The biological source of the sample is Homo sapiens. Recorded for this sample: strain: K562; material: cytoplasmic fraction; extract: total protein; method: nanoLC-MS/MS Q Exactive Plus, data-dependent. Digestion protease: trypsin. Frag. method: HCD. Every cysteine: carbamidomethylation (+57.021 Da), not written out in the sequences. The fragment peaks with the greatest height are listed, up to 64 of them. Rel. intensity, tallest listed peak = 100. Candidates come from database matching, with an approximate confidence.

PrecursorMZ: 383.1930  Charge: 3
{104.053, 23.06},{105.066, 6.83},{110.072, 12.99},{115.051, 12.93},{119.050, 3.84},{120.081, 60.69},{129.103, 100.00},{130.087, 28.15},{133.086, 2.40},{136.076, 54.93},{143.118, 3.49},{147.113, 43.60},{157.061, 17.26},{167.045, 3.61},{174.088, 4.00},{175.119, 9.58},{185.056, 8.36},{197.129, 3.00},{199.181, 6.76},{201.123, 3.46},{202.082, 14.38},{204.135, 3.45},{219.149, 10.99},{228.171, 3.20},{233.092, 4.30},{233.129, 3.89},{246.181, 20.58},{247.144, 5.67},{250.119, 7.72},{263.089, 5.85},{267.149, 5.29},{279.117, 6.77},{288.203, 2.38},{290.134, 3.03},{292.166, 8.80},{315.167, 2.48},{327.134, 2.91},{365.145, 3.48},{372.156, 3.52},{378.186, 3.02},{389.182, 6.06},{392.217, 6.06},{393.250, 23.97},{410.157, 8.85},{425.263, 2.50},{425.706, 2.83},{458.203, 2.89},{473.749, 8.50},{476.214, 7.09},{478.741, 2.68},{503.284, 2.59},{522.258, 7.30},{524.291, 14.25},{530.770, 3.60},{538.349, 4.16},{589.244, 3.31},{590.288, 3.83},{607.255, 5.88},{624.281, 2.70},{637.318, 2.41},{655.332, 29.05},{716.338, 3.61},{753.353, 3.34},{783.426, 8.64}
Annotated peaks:
immonium M: 104.053
immonium F: 120.081
y1-H2O: 129.103
y1-NH3: 130.087
immonium Y: 136.076
y1: 147.113
a2: 174.088
b2-NH3: 185.056
y3 2+: 197.129
b2: 202.082
int(FV-CO): 219.149
y2-H2O: 228.171
y2: 246.181
int(FV): 247.144
int(MM): 263.089
int(MF): 279.117
int(YK): 292.166
b3: 365.145
int(MFV): 378.186
y6 2+: 392.217
y3: 393.250
int(MMF): 410.157
y7 2+: 473.749
b4-NH3: 476.214
y8-NH3 2+: 522.258
y4: 524.291
y8 2+: 530.770
b5-NH3: 607.255
b5: 624.281
y5: 655.332
y6: 783.426
Peptide: SNYKMMFVK (very strong, 99%)
Mods: none; Calculated mass: 1146.5566 Da; Precursor error: +0.5 ppm; Matched intensity: 77%; Protein's organism: Homo sapiens; Stretches of unproven order: none